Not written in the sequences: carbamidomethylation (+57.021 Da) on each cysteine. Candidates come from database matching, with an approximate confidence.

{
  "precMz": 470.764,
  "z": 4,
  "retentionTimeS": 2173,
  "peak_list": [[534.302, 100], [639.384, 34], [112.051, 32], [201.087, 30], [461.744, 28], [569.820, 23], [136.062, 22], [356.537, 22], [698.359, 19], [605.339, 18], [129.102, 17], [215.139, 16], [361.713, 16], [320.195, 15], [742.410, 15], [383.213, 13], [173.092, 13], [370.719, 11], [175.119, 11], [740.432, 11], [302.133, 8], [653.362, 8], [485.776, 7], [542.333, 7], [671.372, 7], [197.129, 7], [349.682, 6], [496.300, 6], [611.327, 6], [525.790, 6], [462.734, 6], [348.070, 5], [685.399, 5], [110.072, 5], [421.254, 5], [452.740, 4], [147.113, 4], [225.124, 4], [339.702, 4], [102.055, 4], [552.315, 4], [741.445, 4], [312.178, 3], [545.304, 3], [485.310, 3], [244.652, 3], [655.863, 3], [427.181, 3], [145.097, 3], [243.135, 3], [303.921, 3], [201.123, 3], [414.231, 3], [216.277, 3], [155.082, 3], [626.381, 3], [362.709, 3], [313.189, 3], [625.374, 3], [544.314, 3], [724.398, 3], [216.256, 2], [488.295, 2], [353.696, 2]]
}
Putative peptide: KPLGSSTAAPQ(+0.98)RPIATQR
Confidence in the match: probable
Runners-up: nothing close
Elemental formula: C80H138N26O26 | Calculated monoisotopic mass: 1879.0276 Da | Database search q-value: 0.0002 | Protein match: Microtubule-associated protein RP/EB family member 1 (Mapre1, Q61166) | Position in protein: 151-168 | Order not fixed by the main ion series: K1-S6, P13-Q17
What each peak is: 175.119 is y1 | 356.537 is y9+++ | 421.254 is y7++ | 485.776 is y8++ | 525.790 is y9-NH3++ | 534.302 is y9++ | 552.315 is b6-H2O | 569.820 is y10++ | 605.339 is y11++ | 653.362 is b7-H2O | 655.863 is y12++ | 671.372 is b7 | 685.399 is y6 | 724.398 is b8-H2O | 742.410 is b8

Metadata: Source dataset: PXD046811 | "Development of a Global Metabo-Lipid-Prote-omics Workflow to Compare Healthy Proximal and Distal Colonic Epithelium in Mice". The sample analysed here came from Mus musculus. Recorded for this sample: genotype: wild type; health: healthy. Cleaved with trypsin. Instrument: Q Exactive HF-X (fragmentation by HCD).